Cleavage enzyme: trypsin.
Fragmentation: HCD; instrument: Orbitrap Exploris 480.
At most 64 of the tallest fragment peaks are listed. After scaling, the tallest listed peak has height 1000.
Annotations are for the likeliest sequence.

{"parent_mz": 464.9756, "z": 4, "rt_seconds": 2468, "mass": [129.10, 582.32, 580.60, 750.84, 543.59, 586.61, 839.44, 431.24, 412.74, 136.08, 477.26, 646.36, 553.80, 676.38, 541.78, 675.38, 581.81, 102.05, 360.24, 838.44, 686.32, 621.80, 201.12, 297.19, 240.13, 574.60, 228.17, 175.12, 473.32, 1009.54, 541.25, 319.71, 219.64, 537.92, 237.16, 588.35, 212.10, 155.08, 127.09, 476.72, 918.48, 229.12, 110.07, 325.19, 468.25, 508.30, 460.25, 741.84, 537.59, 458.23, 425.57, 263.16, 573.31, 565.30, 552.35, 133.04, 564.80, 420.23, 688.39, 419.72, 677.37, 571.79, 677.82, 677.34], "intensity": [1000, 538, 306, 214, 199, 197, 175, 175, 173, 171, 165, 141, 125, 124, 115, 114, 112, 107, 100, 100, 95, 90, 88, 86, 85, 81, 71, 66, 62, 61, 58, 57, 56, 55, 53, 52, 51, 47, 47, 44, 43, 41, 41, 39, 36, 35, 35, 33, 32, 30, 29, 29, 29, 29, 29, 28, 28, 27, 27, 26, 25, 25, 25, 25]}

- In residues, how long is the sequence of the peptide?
  Peptide length = 15 residues.

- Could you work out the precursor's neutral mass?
  1855.873 Da; that is (m/z − 1.00728) times 4.

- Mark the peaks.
  175.12 (y1 +R), 263.16 (y4^2 +PRP), 319.71 (y5^2 +I), 412.74 (y7^2 +GE), 477.26 (y8^2 +E), 541.78 (y9^2 +E), 621.80 (y10^2 +C(cam)), 686.32 (y11^2 +E), 750.84 (y12^2 +E), 543.59 (y13^3 +K), 586.61 (y14^3 +E), 229.12 (b2 +VE), 508.30 (y4-NH3), 468.25 (y8-H2O^2), 741.84 (y12-H2O^2), 201.12 (a2), 102.05 (imm(E)), 133.04 (imm(C(cam)))

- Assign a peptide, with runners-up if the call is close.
  VEKEEC(cam)EEGEIPRPR
Conf.: 99%

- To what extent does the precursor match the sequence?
  Error -0.1 ppm vs. calculated m/z 464.9756.